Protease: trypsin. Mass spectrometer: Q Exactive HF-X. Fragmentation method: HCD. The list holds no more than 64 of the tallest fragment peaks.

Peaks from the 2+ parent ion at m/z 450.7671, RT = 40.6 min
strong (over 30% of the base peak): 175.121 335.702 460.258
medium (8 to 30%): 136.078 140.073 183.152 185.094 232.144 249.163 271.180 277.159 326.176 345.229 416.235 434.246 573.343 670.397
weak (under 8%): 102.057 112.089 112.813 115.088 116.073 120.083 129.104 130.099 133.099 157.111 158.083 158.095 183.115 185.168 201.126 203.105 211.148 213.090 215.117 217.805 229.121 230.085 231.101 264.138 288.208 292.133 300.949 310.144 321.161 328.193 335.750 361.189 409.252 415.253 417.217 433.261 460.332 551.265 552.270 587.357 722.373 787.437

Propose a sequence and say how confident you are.
LDVIVEGR (prob. 0.99)

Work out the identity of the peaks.
| m/z | ion |
|---|---|
| 175.121 | y1 |
| 460.258 | y4 |
| 573.343 | y5 |
| 232.144 | y2 |
| 158.095 | y1-17 |
| 229.121 | b2 |
| 328.193 | b3 |
| 201.126 | a2 |
| 787.437 | y7 |
| 112.089 | imm(R-17) |
| 157.111 | y1-18 |
| 215.117 | y2-17 |
| 102.057 | imm(E) |
| 361.189 | y3 |

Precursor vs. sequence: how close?
Calc. m/z 450.7611, error +13.3 ppm.

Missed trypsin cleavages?
No missed sites.

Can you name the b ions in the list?
b2 and b3.